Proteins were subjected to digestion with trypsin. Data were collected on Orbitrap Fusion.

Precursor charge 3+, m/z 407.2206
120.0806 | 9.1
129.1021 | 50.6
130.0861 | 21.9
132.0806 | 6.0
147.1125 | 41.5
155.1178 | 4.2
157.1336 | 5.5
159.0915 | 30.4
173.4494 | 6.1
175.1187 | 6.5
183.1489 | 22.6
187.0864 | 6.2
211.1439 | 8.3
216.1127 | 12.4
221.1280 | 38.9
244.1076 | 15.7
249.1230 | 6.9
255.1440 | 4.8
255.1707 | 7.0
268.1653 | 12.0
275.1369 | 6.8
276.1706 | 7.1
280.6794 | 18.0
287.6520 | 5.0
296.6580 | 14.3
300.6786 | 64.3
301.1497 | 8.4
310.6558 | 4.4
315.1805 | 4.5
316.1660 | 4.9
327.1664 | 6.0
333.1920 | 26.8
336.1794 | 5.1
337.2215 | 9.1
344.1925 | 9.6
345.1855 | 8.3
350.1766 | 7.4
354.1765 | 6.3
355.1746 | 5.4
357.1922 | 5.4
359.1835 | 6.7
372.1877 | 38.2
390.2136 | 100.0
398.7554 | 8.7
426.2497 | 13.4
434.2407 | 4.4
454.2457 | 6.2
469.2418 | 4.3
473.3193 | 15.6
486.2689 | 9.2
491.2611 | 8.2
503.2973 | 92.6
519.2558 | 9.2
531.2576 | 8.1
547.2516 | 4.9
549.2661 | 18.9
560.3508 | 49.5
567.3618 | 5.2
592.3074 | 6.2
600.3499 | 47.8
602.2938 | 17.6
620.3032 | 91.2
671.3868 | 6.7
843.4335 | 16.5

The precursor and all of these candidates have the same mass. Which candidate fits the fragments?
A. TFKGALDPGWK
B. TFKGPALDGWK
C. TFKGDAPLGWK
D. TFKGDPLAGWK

Which one? C, TFKGDAPLGWK. How many b and y ions does each candidate match? 8 for A, 8 for B, 16 for C and 10 for D.

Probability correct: 99%
Fragment annotation:
m/z 120.0806: imm(F)
m/z 129.1021: y(1)-H2O
m/z 130.0861: y(1)-NH3
m/z 147.1125: y(1)
m/z 159.0915: imm(W)
m/z 183.1489: int PL-CO
m/z 211.1439: int PL
m/z 216.1127: int GW-CO
m/z 221.1280: a(2)
m/z 244.1076: int GW
m/z 249.1230: b(2)
m/z 268.1653: int PLG
m/z 275.1369: b(5)++
m/z 276.1706: int FK
m/z 300.6786: y(5)++
m/z 301.1497: int KGD
m/z 310.6558: b(6)++
m/z 315.1805: y(2)-H2O
m/z 316.1660: y(2)-NH3
m/z 333.1920: y(2)
m/z 350.1766: b(7)-H2O++
m/z 357.1922: int LGW
m/z 359.1835: b(7)++
m/z 372.1877: int KGDA
m/z 390.2136: y(3)
m/z 434.2407: b(4)
m/z 454.2457: int PLGW
m/z 486.2689: y(9)++
m/z 503.2973: y(4)
m/z 531.2576: b(5)-H2O
m/z 549.2661: b(5)
m/z 592.3074: a(6)
m/z 600.3499: y(5)
m/z 602.2938: b(6)-H2O
m/z 620.3032: b(6)
m/z 671.3868: y(6)
m/z 843.4335: y(8)